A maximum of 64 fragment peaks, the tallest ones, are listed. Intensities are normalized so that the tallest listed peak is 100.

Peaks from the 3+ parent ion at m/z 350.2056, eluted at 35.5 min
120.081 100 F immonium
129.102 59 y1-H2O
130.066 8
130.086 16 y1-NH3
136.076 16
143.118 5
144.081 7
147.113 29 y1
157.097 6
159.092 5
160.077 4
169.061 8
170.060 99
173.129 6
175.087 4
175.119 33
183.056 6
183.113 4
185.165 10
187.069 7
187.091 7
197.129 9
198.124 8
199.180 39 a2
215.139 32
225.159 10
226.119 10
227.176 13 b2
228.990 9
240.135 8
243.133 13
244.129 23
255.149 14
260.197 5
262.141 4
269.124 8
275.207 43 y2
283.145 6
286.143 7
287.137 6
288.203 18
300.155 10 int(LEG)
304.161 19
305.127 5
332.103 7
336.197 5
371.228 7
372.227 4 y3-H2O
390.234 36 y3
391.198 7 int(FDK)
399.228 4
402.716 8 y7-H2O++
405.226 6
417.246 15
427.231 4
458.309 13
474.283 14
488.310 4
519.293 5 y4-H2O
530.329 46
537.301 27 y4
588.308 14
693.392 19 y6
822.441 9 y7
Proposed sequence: LLEGVFDKK [99%]
Modifications: none
Chemical formula: C49H81N11O14
Monoisotopic mass: 1047.5964 Da
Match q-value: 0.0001
Observed mass: 1047.595 Da
Stretches of unproven order: G4-V5

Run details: Conditions of this sample: organism: Metallosphaera javensis; material: whole cells; treatment: none (host monoculture). Proteins were cut into peptides with trypsin. Fragmentation was carried out by HCD, with Orbitrap Exploris 480 as the instrument.